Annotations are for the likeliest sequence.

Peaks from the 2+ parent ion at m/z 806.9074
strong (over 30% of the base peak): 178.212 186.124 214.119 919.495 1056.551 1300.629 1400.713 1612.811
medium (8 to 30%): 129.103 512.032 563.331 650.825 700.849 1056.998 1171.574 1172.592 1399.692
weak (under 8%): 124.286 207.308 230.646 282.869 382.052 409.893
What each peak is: a2 (186.124); b2 (214.119); y4 (563.331); y10^2+ (650.825); y7 (919.495); y8 (1056.551); y9 (1171.574); y10 (1300.629); y11 (1399.692); p (1612.811)
Candidate: NVVEN[Deamidated]HIQDFQLR [firm, 99%]
Mods: deamidation on N5
Molecular formula: C70H109N21O23
Precursor mass error: -0.2 ppm
Cleavages seen: 6 of 12
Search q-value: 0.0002
Measured neutral mass: 1611.800 Da

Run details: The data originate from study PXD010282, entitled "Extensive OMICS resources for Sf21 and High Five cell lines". The study covers Spodoptera frugiperda and Trichoplusia ni. Sample details: strain: High Five; material: cells; extract: tryptic peptides, high pH reversed-phase prefractionated; method: MaxQuant Andromeda peak list, HCD FTMS. Proteins were cut into peptides with trypsin. Processing: isotope clusters collapsed and converted to charge 1; other peaks left as measured.